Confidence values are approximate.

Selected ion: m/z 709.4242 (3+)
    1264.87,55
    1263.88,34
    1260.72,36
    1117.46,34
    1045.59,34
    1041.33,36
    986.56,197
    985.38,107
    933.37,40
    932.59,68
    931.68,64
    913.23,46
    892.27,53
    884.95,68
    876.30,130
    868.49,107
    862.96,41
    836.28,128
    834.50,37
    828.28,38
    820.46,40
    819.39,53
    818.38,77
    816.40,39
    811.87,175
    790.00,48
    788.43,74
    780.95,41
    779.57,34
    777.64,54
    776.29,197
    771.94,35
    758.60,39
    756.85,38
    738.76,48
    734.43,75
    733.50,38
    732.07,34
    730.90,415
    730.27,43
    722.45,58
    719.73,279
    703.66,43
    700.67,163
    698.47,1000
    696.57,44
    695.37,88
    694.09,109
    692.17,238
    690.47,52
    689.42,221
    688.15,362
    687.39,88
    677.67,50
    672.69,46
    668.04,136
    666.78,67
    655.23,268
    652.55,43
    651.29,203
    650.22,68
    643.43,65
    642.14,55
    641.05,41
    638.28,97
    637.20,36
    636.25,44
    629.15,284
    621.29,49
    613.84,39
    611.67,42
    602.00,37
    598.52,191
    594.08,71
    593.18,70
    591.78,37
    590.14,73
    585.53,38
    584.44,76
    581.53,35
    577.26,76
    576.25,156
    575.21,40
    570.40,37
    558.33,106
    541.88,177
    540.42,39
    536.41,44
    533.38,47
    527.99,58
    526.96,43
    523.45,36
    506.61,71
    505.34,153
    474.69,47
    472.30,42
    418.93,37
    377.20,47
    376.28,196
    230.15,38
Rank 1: (+229.16)-ELRPAAQSILELAEK(+229.16)
Assignment confidence: 99%
Alternative assignments: nothing close
Calculated monoisotopic mass: 2125.2512 Da | Precursor error: -0.2 ppm | Intensity explained: 28% | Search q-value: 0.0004 | Protein's organism: Paratrimastix pyriformis | Order not shown by the fragments: E1-L2, R3-S8
Labelled peaks:
y1 376.28
y1+i 377.20
b2 472.30
y2 505.34
b8^2 541.88
y3-H2O 558.33
y3 576.25
y3+i 577.26
b9^2 598.52
b10^2 655.23
y4 689.42
y4+i 690.47
b11^2 719.73
b12^2 776.29
b13^2 811.87
y5 818.38
b14^2 or y14-NH3^2 876.30
y6 931.68

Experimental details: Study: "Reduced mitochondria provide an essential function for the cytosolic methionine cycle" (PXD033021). Sample: Paratrimastix pyriformis. Recorded for this sample: material: cells; tmt channels: differential centrifugation subcellular fractions (LOPIT). Cleavage enzyme: trypsin. Fragmentation was carried out by CID, with Orbitrap Fusion as the instrument. Fragment masses are of low resolution, good to about 0.5 m/z.